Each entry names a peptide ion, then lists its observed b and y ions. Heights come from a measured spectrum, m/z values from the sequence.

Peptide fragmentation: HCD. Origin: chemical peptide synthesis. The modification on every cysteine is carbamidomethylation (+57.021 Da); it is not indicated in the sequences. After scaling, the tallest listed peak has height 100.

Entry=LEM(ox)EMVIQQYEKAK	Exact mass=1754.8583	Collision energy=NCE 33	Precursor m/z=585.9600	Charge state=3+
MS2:
147.113 (35)(y1) 218.150 (34)(y2) 243.134 (80)(b2) 319.679 (6)(y5 2+) 346.245 (52)(y3) 383.708 (3)(y6 2+)
390.169 (22)(b3) 447.738 (10)(y7 2+) 475.287 (42)(y4) 504.280 (27)(y8 2+) 519.212 (27)(b4) 553.814 (26)(y9 2+)
619.334 (34)(y10 2+) 638.351 (100)(y5) 650.252 (60)(b5) 683.855 (32)(y11 2+) 749.321 (65)(b6) 757.373 (64)(y12 2+)
766.409 (86)(y6) 821.894 (32)(y13 2+) 862.405 (10)(b7) 894.468 (95)(y7) 1007.552 (91)(y8) 1106.620 (36)(y9)
1237.661 (18)(y10) 1366.703 (9)(y11)

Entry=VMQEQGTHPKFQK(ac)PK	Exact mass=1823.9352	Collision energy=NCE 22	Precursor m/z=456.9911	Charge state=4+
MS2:
231.116 (21)(b2) 359.175 (3)(b3) 403.896 (2)(y10 3+) 446.582 (5)(y11 3+) 457.777 (16)(y7 2+) 488.217 (1)(b4)
489.597 (5)(y12 3+) 532.283 (100)(y13 3+) 575.963 (92)(y14 3+) 576.830 (2)(y9 2+) 605.341 (20)(y10 2+) 669.370 (12)(y11 2+)
689.398 (2)(y5) 733.891 (24)(y12 2+) 797.920 (4)(y13 2+) 914.546 (1)(y7)

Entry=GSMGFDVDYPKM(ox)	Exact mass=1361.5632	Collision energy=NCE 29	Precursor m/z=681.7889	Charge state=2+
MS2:
166.053 (9)(y1) 276.101 (14)(b3) 294.148 (12)(y2) 333.123 (7)(b4) 391.201 (100)(y3) 480.191 (6)(b5)
554.264 (20)(y4) 595.218 (3)(b6) 669.291 (20)(y5) 768.360 (12)(y6) 809.313 (6)(b8) 883.387 (24)(y7)
972.377 (3)(b9) 1030.455 (10)(y8) 1087.476 (31)(y9)

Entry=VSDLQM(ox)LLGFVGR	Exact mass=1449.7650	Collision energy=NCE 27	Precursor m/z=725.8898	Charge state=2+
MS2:
175.119 (5)(y1) 187.108 (5)(b2) 232.140 (37)(y2) 302.135 (31)(b3) 331.209 (27)(y3) 415.219 (12)(b4)
478.277 (17)(y4) 518.784 (14)(y9 2+) 535.299 (100)(y5) 543.277 (11)(b5) 575.326 (10)(y10 2+) 632.840 (3)(y11 2+)
648.383 (53)(y6) 676.356 (13)(y12 2+) 690.313 (11)(b6) 761.467 (37)(y7) 803.397 (13)(b7) 908.502 (48)(y8)
916.481 (14)(b8) 973.502 (6)(b9) 1036.561 (41)(y9) 1120.571 (5)(b10) 1149.645 (7)(y10) 1219.639 (5)(b11)
1264.672 (8)(y11) 1351.704 (3)(y12)

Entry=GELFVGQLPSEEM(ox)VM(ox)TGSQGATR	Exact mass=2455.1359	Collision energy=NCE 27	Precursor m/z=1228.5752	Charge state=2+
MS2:
175.119 (3)(y1) 276.167 (3)(y2) 300.155 (18)(b3) 404.225 (12)(y4) 447.224 (16)(b4) 546.292 (24)(b5)
619.316 (5)(y6) 676.337 (12)(y7) 731.372 (24)(b7) 777.385 (22)(y8) 806.851 (26)(y15 2+) 844.456 (82)(b8)
863.393 (12)(y16 2+) 924.420 (20)(y9) 927.422 (4)(y17 2+) 955.933 (18)(y18 2+) 1005.467 (19)(y19 2+) 1023.489 (4)(y10)
1079.001 (6)(y20 2+) 1135.543 (5)(y21 2+) 1170.524 (12)(y11) 1299.567 (14)(y12) 1612.694 (100)(y15) 1725.778 (13)(y16)
1910.858 (10)(y18)

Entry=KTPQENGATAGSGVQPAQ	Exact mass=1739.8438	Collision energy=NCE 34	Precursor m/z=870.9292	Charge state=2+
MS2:
147.076 (50)(y1) 218.114 (42)(y2) 230.150 (3)(b2) 315.166 (100)(y3) 443.225 (6)(y4) 584.304 (3)(b5)
600.286 (3)(b13 2+) 826.405 (7)(b8) 927.453 (4)(b9) 998.490 (5)(b10) 1055.512 (3)(b11) 1142.544 (2)(b12)
1199.565 (6)(b13) 1298.634 (5)(b14) 1426.692 (7)(b15)

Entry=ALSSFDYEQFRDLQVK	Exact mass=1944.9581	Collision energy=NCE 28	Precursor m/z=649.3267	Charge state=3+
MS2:
147.113 (9)(y1) 185.128 (23)(b2) 244.166 (2)(y4 2+) 246.181 (8)(y2) 272.160 (4)(b3) 374.240 (2)(y3)
487.324 (4)(y4) 517.293 (1)(y8 2+) 581.814 (3)(y9 2+) 663.346 (14)(y10 2+) 720.859 (16)(y11 2+) 758.452 (2)(y6)
794.394 (20)(y12 2+) 837.910 (20)(y13 2+) 881.426 (100)(y14 2+) 905.520 (2)(y7) 937.968 (2)(y15 2+) 1033.579 (2)(y8)
1162.621 (1)(y9)

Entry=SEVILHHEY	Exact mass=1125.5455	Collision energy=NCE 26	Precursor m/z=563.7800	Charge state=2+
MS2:
182.081 (10)(y1) 217.082 (100)(b2) 311.124 (4)(y2) 316.150 (73)(b3) 349.666 (2)(y5 2+) 406.208 (10)(y6 2+)
408.722 (4)(b7 2+) 429.234 (24)(b4) 448.183 (34)(y3) 455.743 (68)(y7 2+) 473.243 (47)(b8 2+) 520.264 (10)(y8 2+)
542.318 (6)(b5) 585.242 (45)(y4) 679.377 (8)(b6) 698.326 (57)(y5) 811.410 (62)(y6) 816.436 (13)(b7)
910.478 (44)(y7) 945.479 (3)(b8)

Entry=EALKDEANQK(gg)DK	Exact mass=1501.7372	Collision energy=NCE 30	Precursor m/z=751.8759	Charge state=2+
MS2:
147.113 (11)(y1) 201.087 (32)(b2) 262.140 (14)(y2) 504.278 (16)(y3) 557.293 (21)(b5) 595.294 (49)(y9 2+)
632.336 (10)(y4) 651.836 (40)(y10 2+) 686.336 (17)(b6) 687.355 (27)(y11 2+) 746.379 (20)(y5) 817.416 (25)(y6)
946.459 (33)(y7) 1061.486 (100)(y8) 1189.581 (35)(y9)

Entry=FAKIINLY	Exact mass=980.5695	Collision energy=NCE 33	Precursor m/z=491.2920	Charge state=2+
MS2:
182.081 (100)(y1) 219.113 (8)(b2) 295.165 (16)(y2) 344.213 (5)(b6 2+) 347.208 (12)(b3) 460.292 (37)(b4)
573.376 (22)(b5) 687.419 (48)(b6) 763.471 (10)(y6) 800.503 (18)(b7) 834.508 (3)(y7)